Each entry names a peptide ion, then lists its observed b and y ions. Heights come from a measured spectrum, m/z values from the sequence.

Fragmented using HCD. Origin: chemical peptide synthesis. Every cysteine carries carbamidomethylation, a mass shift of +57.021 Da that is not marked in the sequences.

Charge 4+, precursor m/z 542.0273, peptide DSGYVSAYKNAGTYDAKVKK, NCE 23
m/z 147.113 intensiteit 3 = y1 / m/z 203.066 intensiteit 23 = b2 / m/z 260.088 intensiteit 3 = b3 / m/z 275.208 intensiteit 1 = y2 / m/z 287.208 intensiteit 5 = y5²⁺ / m/z 344.721 intensiteit 1 = y6²⁺ / m/z 374.276 intensiteit 1 = y3 / m/z 423.151 intensiteit 4 = b4 / m/z 426.253 intensiteit 1 = y7²⁺ / m/z 441.586 intensiteit 1 = y12³⁺
m/z 476.777 intensiteit 1 = y8²⁺ / m/z 495.940 intensiteit 3 = y13³⁺ / m/z 502.371 intensiteit 1 = y4 / m/z 505.287 intensiteit 5 = y9²⁺ / m/z 519.619 intensiteit 5 = y14³⁺ / m/z 522.219 intensiteit 1 = b5 / m/z 540.806 intensiteit 2 = y10²⁺ / m/z 548.630 intensiteit 34 = y15³⁺ / m/z 573.408 intensiteit 1 = y5 / m/z 578.767 intensiteit 1 = b11²⁺
m/z 581.653 intensiteit 51 = y16³⁺ / m/z 597.828 intensiteit 4 = y11²⁺ / m/z 636.007 intensiteit 19 = y17³⁺ / m/z 655.014 intensiteit 100 = y18³⁺ / m/z 661.875 intensiteit 1 = y12²⁺ / m/z 673.665 intensiteit 1 = b19³⁺ / m/z 684.025 intensiteit 7 = y19³⁺ / m/z 743.407 intensiteit 2 = y13²⁺ / m/z 778.925 intensiteit 2 = y14²⁺ / m/z 822.441 intensiteit 9 = y15²⁺
m/z 851.499 intensiteit 1 = y7 / m/z 871.975 intensiteit 3 = y16²⁺ / m/z 952.546 intensiteit 1 = y8 / m/z 1009.568 intensiteit 1 = y9

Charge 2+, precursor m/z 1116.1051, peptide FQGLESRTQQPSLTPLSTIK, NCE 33
m/z 147.113 intensiteit 25 = y1 / m/z 260.197 intensiteit 22 = y2 / m/z 276.134 intensiteit 18 = b2 / m/z 333.156 intensiteit 15 = b3 / m/z 361.245 intensiteit 24 = y3 / m/z 446.240 intensiteit 5 = b4 / m/z 448.277 intensiteit 48 = y4 / m/z 575.282 intensiteit 3 = b5 / m/z 588.294 intensiteit 8 = b10²⁺ / m/z 658.413 intensiteit 100 = y6
m/z 680.336 intensiteit 7 = b12²⁺ / m/z 736.878 intensiteit 5 = b13²⁺ / m/z 759.461 intensiteit 25 = y7 / m/z 787.402 intensiteit 16 = b14²⁺ / m/z 818.416 intensiteit 11 = b7 / m/z 828.968 intensiteit 9 = y15²⁺ / m/z 872.545 intensiteit 3 = y8 / m/z 892.471 intensiteit 7 = b16²⁺ / m/z 893.489 intensiteit 3 = y16²⁺ / m/z 919.463 intensiteit 7 = b8
m/z 978.542 intensiteit 8 = y18²⁺ / m/z 1043.052 intensiteit 3 = b19²⁺ / m/z 1047.522 intensiteit 15 = b9 / m/z 1056.630 intensiteit 31 = y10 / m/z 1175.580 intensiteit 68 = b10 / m/z 1359.665 intensiteit 9 = b12 / m/z 1472.749 intensiteit 22 = b13 / m/z 1573.797 intensiteit 50 = b14 / m/z 1783.934 intensiteit 6 = b16 / m/z 1785.970 intensiteit 3 = y16

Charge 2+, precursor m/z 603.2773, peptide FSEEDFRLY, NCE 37
m/z 182.081 intensiteit 6 = y1 / m/z 235.108 intensiteit 14 = b2 / m/z 295.165 intensiteit 4 = y2 / m/z 364.150 intensiteit 1 = b3 / m/z 451.266 intensiteit 11 = y3 / m/z 486.227 intensiteit 1 = y7²⁺ / m/z 493.193 intensiteit 1 = b4 / m/z 598.335 intensiteit 100 = y4 / m/z 608.220 intensiteit 1 = b5 / m/z 713.362 intensiteit 28 = y5
m/z 842.404 intensiteit 30 = y6 / m/z 911.389 intensiteit 2 = b7 / m/z 971.447 intensiteit 34 = y7 / m/z 1058.479 intensiteit 44 = y8

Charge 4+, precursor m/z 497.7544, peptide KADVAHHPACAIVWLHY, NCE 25
m/z 182.081 intensiteit 1 = y1 / m/z 286.152 intensiteit 2 = b8³⁺ / m/z 309.655 intensiteit 2 = y4²⁺ / m/z 309.831 intensiteit 1 = b9³⁺ / m/z 315.166 intensiteit 1 = b3 / m/z 319.140 intensiteit 26 = y2 / m/z 359.190 intensiteit 6 = y5²⁺ / m/z 363.175 intensiteit 15 = b10³⁺ / m/z 380.198 intensiteit 3 = b7²⁺ / m/z 386.854 intensiteit 4 = b11³⁺
m/z 414.235 intensiteit 1 = b4 / m/z 415.732 intensiteit 1 = y6²⁺ / m/z 428.725 intensiteit 1 = b8²⁺ / m/z 432.224 intensiteit 12 = y3 / m/z 451.250 intensiteit 1 = y7²⁺ / m/z 464.243 intensiteit 8 = b9²⁺ / m/z 531.266 intensiteit 1 = y8²⁺ / m/z 544.259 intensiteit 30 = b10²⁺ / m/z 566.784 intensiteit 2 = y9²⁺ / m/z 579.777 intensiteit 100 = b11²⁺
m/z 615.310 intensiteit 1 = y10²⁺ / m/z 618.303 intensiteit 31 = y4 / m/z 620.638 intensiteit 1 = y16³⁺ / m/z 622.331 intensiteit 13 = b6 / m/z 636.319 intensiteit 33 = b12²⁺ / m/z 685.854 intensiteit 4 = b13²⁺ / m/z 717.372 intensiteit 39 = y5 / m/z 759.390 intensiteit 5 = b7 / m/z 830.456 intensiteit 3 = y6 / m/z 901.493 intensiteit 1 = y7
m/z 927.480 intensiteit 1 = b9 / m/z 1061.524 intensiteit 1 = y8 / m/z 1158.547 intensiteit 1 = b11

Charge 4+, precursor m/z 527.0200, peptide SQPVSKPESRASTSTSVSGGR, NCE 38
m/z 175.119 intensiteit 8 = y1 / m/z 216.098 intensiteit 30 = b2 / m/z 289.162 intensiteit 6 = y3 / m/z 376.194 intensiteit 36 = y4 / m/z 475.262 intensiteit 10 = y5 / m/z 536.276 intensiteit 3 = y16³⁺ / m/z 562.294 intensiteit 8 = y6 / m/z 565.287 intensiteit 4 = y17³⁺ / m/z 626.816 intensiteit 13 = y13²⁺ / m/z 627.826 intensiteit 4 = b12²⁺
m/z 630.661 intensiteit 19 = y19³⁺ / m/z 691.337 intensiteit 4 = y14²⁺ / m/z 739.863 intensiteit 100 = y15²⁺ / m/z 750.374 intensiteit 3 = y8 / m/z 803.911 intensiteit 10 = y16²⁺ / m/z 847.427 intensiteit 69 = y17²⁺ / m/z 851.422 intensiteit 3 = y9 / m/z 896.961 intensiteit 14 = y18²⁺ / m/z 1009.491 intensiteit 3 = y11

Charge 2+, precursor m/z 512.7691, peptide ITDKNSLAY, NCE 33
m/z 182.081 intensiteit 100 = y1 / m/z 215.139 intensiteit 10 = b2 / m/z 253.118 intensiteit 34 = y2 / m/z 330.166 intensiteit 3 = b3 / m/z 330.172 intensiteit 3 = b6²⁺ / m/z 458.261 intensiteit 3 = b4 / m/z 567.277 intensiteit 1 = y5 / m/z 572.304 intensiteit 5 = b5 / m/z 659.336 intensiteit 24 = b6 / m/z 772.420 intensiteit 14 = b7
m/z 810.399 intensiteit 13 = y7 / m/z 843.457 intensiteit 9 = b8 / m/z 911.447 intensiteit 15 = y8